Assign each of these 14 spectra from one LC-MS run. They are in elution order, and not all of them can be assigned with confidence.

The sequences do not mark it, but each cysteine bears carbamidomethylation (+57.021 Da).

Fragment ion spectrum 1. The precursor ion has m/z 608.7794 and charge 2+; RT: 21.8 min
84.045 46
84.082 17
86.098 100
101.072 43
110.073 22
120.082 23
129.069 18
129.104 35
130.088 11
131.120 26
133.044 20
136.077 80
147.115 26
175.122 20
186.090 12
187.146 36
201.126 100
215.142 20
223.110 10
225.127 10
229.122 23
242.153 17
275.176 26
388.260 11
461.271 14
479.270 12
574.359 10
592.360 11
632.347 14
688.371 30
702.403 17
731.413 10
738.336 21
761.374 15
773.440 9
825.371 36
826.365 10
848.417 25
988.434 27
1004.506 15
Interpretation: DIYSGCCTLK 0.85
Calculated mass: 1215.5264 Da; Organism: Homo sapiens; Observed mass: 1215.544 Da
Identified fragments: 147.115 is y1+; 738.336 is y6+; 825.371 is y7+; 988.434 is y8+; 229.122 is b2+; 129.104 is y1-H2O+; 130.088 is y1-NH3+; 201.126 is a2+; 187.146 is internal-TL-CO; 215.142 is internal-TL; 84.082 is imm(K-NH3); 86.098 is imm(L/I); 133.044 is imm(C(cam)); 136.077 is imm(Y)

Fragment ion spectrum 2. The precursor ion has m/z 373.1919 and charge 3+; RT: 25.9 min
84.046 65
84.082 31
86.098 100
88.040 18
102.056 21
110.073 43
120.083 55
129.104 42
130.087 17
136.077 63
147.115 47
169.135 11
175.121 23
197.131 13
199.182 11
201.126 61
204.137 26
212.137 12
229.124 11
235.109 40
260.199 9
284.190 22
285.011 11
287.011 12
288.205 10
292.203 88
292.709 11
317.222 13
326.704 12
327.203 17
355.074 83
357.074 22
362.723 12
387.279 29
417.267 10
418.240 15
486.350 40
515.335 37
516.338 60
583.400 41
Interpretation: ENCFHILGK 0.55
Observed mass: 1116.554 Da
Identified fragments: 147.115 is y1+; 204.137 is y2+; 317.222 is y3+; 284.190 is y5++; 129.104 is y1-H2O+; 130.087 is y1-NH3+; 102.056 is a1+; 84.046 is imm(E-H2O); 84.082 is imm(K-NH3); 86.098 is imm(L/I); 110.073 is imm(H); 120.083 is imm(F)

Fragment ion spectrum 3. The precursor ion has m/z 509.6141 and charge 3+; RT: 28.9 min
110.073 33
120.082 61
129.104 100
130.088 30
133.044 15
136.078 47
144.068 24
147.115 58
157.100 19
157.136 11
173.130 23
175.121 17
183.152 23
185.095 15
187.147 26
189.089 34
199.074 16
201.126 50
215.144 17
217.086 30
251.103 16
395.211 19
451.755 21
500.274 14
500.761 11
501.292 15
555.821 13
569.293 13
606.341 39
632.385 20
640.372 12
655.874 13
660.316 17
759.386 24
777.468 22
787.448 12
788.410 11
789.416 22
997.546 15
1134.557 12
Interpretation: DTVTLEDIKEHVK 0.99
Calculated mass: 1525.7988 Da; Organism: Homo sapiens; Observed mass: 1525.820 Da
Identified fragments: 147.115 is y1+; 640.372 is y5+; 997.546 is y8+; 555.821 is y9++; 606.341 is y10++; 655.874 is y11++; 217.086 is b2+; 129.104 is y1-H2O+; 130.088 is y1-NH3+; 199.074 is b2-H2O+; 189.089 is a2+; 395.211 is internal-KEH; 110.073 is imm(H)

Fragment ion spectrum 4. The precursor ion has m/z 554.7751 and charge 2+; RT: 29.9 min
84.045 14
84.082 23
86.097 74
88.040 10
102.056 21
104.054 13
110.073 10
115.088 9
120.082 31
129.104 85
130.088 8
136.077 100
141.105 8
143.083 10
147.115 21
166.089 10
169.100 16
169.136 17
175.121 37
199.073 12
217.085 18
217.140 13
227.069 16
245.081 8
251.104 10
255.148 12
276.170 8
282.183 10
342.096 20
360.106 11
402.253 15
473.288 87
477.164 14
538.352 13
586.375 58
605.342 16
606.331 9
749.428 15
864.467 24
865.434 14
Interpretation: EDDYIANLR 0.99
Calculated mass: 1107.5197 Da; Organism: Homo sapiens; Observed mass: 1107.536 Da
Identified fragments: 175.121 is y1+; 402.253 is y3+; 473.288 is y4+; 586.375 is y5+; 749.428 is y6+; 864.467 is y7+; 245.081 is b2+; 360.106 is b3+; 227.069 is b2-H2O+; 342.096 is b3-H2O+; 102.056 is a1+; 217.085 is a2+; 84.045 is imm(E-H2O); 86.097 is imm(L/I); 88.040 is imm(D); 136.077 is imm(Y)

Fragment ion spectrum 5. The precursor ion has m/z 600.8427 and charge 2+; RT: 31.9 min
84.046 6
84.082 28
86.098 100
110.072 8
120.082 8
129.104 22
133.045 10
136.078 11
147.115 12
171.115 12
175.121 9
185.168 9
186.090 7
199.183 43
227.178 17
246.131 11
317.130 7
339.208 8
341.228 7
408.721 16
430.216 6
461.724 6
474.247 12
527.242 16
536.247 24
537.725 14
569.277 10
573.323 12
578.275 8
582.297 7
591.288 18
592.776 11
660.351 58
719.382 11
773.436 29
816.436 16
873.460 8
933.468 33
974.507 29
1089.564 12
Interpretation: IITGPPEAQFK 0.99
Calculated mass: 1199.6550 Da; Observed mass: 1199.671 Da
Identified fragments: 147.115 is y1+; 719.382 is y6+; 816.436 is y7+; 408.721 is y7++; 873.460 is y8+; 974.507 is y9+; 227.178 is b2+; 129.104 is y1-H2O+; 199.183 is a2+; 84.046 is imm(E-H2O); 84.082 is imm(K-NH3); 86.098 is imm(L/I); 120.082 is imm(F)

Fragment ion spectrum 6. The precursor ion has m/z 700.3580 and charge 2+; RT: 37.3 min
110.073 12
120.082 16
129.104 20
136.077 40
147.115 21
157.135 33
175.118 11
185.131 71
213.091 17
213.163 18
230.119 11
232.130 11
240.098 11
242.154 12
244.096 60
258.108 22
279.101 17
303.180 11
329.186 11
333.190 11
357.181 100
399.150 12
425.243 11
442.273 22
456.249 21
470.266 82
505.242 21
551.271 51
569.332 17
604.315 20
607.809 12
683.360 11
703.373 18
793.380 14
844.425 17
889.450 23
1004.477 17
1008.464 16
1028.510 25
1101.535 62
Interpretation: VPEMVLTPDDQR 0.35
Observed mass: 1398.701 Da
Identified fragments: 175.118 is y1+; 303.180 is y2+; 844.425 is y7+

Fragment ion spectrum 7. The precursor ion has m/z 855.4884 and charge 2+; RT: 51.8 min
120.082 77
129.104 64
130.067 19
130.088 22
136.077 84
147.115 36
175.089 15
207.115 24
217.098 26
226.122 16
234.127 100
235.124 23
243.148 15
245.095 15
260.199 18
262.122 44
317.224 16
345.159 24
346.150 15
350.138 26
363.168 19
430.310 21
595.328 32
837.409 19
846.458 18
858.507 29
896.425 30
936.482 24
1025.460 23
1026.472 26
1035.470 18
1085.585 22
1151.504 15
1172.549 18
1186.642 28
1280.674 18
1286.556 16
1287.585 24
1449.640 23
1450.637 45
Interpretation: KGPQITGPSLEGDLGLK 0.90
Calculated mass: 1708.9359 Da; Organism: Homo sapiens; Observed mass: 1708.962 Da
Identified fragments: 147.115 is y1+; 260.199 is y2+; 317.224 is y3+; 430.310 is y4+; 1085.585 is y11+; 1186.642 is y12+; 1280.674 is b13+; 129.104 is y1-H2O+; 130.088 is y1-NH3+; 846.458 is precursor-H2O++

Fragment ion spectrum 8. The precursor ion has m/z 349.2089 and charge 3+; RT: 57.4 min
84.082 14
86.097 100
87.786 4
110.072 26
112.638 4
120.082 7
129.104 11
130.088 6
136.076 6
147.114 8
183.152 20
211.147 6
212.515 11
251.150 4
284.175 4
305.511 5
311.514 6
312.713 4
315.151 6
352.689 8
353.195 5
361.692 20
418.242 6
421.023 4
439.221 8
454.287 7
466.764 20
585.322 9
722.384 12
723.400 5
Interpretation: LPLHMGLHK 0.99
Calculated mass: 1044.5903 Da; Organism: Homo sapiens; Observed mass: 1044.605 Da
Identified fragments: 147.114 is y1+; 284.175 is y2+; 454.287 is y4+; 585.322 is y5+; 722.384 is y6+; 361.692 is y6++; 418.242 is y7++; 466.764 is y8++; 311.514 is y8+++; 211.147 is b2+; 129.104 is y1-H2O+; 130.088 is y1-NH3+; 183.152 is a2+; 84.082 is imm(K-NH3); 86.097 is imm(L/I); 110.072 is imm(H)

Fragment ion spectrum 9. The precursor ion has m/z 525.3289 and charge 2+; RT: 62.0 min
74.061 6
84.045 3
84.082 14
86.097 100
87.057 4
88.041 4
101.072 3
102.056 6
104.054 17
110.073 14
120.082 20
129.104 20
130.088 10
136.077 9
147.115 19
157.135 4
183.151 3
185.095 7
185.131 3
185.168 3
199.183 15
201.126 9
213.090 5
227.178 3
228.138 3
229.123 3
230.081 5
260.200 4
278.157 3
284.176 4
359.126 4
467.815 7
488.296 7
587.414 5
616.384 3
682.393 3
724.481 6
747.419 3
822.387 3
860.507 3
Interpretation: DPLHTLLLK 0.99
Calculated mass: 1048.6281 Da; Organism: Homo sapiens; Observed mass: 1048.643 Da
Identified fragments: 147.115 is y1+; 260.200 is y2+; 724.481 is y6+; 467.815 is y8++; 213.090 is b2+; 129.104 is y1-H2O+; 130.088 is y1-NH3+; 88.041 is a1+; 185.095 is a2+; 199.183 is internal-LL-CO; 227.178 is internal-LL; 74.061 is imm(T); 84.082 is imm(K-NH3); 86.097 is imm(L/I); 110.073 is imm(H)

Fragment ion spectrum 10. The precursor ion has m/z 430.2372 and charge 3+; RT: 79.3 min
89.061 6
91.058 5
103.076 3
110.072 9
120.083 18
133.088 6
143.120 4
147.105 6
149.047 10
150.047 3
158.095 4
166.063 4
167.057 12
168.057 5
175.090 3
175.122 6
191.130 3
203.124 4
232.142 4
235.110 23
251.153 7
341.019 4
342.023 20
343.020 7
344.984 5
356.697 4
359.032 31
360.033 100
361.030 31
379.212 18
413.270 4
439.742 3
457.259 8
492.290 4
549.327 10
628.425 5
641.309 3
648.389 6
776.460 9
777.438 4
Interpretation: DFIHQVGLFGR 0.95
Calculated mass: 1287.6724 Da; Organism: Homo sapiens; Observed mass: 1287.690 Da
Identified fragments: 175.122 is y1+; 232.142 is y2+; 379.212 is y3+; 648.389 is y6+; 457.259 is y8++; 641.309 is b5+; 158.095 is y1-NH3+; 235.110 is a2+; 110.072 is imm(H); 120.083 is imm(F)

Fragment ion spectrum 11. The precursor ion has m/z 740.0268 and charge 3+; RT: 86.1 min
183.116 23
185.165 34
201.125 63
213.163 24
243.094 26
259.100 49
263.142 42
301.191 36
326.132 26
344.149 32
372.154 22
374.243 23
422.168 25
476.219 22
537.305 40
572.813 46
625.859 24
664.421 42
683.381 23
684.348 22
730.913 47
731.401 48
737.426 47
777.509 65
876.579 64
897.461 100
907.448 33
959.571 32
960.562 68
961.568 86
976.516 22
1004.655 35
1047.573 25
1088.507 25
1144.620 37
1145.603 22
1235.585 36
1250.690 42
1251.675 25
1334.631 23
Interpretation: SGNYVACGGLDNICSIYNLK 0.90
Calculated mass: 2217.0194 Da; Observed mass: 2217.059 Da
Identified fragments: 374.243 is y3+; 537.305 is y4+; 737.426 is y6+; 897.461 is y7+; 259.100 is b3+; 422.168 is b4+

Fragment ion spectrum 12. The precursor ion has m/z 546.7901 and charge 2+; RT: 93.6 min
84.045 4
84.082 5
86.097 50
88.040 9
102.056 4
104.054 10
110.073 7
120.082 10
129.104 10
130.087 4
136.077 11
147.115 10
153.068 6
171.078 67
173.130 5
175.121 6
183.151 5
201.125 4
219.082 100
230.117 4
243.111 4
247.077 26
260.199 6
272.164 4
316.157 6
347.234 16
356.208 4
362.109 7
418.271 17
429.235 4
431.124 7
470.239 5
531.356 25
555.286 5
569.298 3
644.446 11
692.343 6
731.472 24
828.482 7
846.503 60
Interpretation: DMDSILASLK 0.99
Calculated mass: 1091.5533 Da; Organism: Homo sapiens; Observed mass: 1091.566 Da
Identified fragments: 147.115 is y1+; 260.199 is y2+; 347.234 is y3+; 418.271 is y4+; 531.356 is y5+; 644.446 is y6+; 731.472 is y7+; 846.503 is y8+; 247.077 is b2+; 362.109 is b3+; 129.104 is y1-H2O+; 130.087 is y1-NH3+; 828.482 is y8-H2O+; 431.124 is b4-H2O+; 88.040 is a1+; 219.082 is a2+; 173.130 is internal-SI-CO; 201.125 is internal-SI; 272.164 is internal-LAS; 316.157 is internal-DSI; 84.082 is imm(K-NH3); 86.097 is imm(L/I); 104.054 is imm(M)

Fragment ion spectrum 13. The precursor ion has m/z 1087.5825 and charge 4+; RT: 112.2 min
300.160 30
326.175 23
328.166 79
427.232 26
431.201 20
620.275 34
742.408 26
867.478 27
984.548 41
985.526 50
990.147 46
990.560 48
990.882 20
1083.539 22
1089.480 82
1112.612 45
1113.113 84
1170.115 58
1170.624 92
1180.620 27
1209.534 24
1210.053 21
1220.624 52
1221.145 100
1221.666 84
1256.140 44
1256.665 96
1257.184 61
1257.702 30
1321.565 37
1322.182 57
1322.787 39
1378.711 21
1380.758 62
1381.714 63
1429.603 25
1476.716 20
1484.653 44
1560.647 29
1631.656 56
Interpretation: NNVVSVNKEPVAEPDIMATNGVVHVITNVLQPPAN[+0.9840]RPQER 0.20 / NNVVSVNKEPVAEPDIMATNGVVHVITN[+0.9840]VLQPPANRPQER 0.20
These differ only in where the modification sits.
Observed mass: 4346.301 Da
Identified fragments (top candidate): 867.478 is y15++; 985.526 is y17++; 1113.113 is y20++; 742.408 is y20+++; 1170.115 is y21++; 328.166 is b3+; 427.232 is b4+; 1180.620 is b11+; 1170.624 is y21++ iso1

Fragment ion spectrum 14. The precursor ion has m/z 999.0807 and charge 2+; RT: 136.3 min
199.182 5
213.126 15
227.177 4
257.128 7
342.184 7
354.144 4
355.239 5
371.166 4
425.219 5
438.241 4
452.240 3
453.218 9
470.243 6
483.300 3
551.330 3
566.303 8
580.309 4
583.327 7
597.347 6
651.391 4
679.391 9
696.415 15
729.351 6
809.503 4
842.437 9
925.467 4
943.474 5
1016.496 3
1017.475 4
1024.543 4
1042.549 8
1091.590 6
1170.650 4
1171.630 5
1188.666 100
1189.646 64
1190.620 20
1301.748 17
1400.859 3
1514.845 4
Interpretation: LIQQNVIPPFCNLLTVK 0.90
Calculated mass: 1996.1180 Da; Organism: Homo sapiens; Observed mass: 1996.147 Da
Identified fragments: 1091.590 is y9+; 1188.666 is y10+; 1301.748 is y11+; 1514.845 is y13+; 227.177 is b2+; 355.239 is b3+; 483.300 is b4+; 597.347 is b5+; 696.415 is b6+; 809.503 is b7+; 1170.650 is y10-H2O+; 1171.630 is y10-NH3+; 580.309 is b5-NH3+; 679.391 is b6-NH3+; 199.182 is a2+; 257.128 is internal-QQ; 342.184 is internal-QNV; 470.243 is internal-QQNV; 729.351 is internal-PPFCNL

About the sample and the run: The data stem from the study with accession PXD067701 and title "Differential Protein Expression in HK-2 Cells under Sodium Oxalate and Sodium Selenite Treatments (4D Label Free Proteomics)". Sampled organism(s): Homo sapiens. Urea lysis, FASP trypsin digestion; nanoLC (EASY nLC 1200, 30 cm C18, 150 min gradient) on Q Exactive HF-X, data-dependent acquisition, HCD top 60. Sample conditions: strain: HK-2; material: cells; treatment: sodium oxalate. The proteins had been digested by trypsin. Tandem mass spectra were obtained by HCD.